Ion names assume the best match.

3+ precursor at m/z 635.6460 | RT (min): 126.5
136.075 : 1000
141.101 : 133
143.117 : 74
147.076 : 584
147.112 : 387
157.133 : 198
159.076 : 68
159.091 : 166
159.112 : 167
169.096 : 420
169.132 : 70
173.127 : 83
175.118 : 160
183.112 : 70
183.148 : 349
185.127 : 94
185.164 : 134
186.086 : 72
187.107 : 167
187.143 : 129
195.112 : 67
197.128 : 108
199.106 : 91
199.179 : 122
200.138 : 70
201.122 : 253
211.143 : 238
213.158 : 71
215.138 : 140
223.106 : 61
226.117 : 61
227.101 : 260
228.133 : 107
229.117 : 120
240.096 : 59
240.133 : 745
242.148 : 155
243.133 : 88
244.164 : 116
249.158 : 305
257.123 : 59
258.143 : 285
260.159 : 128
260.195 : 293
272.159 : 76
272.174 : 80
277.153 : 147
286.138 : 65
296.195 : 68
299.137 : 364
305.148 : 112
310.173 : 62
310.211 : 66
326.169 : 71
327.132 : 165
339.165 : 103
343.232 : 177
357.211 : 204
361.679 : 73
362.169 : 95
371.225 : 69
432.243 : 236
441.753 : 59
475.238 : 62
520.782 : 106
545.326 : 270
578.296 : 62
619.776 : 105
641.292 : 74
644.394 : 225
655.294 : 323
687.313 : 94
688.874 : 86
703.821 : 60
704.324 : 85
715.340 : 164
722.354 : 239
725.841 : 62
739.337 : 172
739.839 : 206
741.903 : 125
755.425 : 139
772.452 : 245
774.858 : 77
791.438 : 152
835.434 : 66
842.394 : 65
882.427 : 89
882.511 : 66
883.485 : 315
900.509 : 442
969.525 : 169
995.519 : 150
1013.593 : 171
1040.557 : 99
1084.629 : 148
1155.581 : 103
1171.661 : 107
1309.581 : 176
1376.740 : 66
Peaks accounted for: y1 147.076, Imm-W 159.091, y2-H2O 242.148, y2-NH3 243.133, y2 260.159, a2 272.174, y3 357.211, b10++ 619.776, b11++ 655.294, b12++ 703.821, b12++ M+1 704.324, b13++ 739.337, b13++ M+1 739.839, b14++ 774.858, b11 1309.581
Peptide candidates:
#1 WLNVHFHC[+57.0215]SGAPAAPLQ (0.90)
Calculated monoisotopic mass: 1903.9152 Da | Precursor mass error: +0.5 ppm | Matched intensity: 16% | Backbone bonds with an ion: 7 of 16 | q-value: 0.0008

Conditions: Sample: Sparus aurata. Sample details: material: skin mucus; treatment: hypoxia. Proteins were subjected to digestion with trypsin. The spectra were recorded on Q Exactive.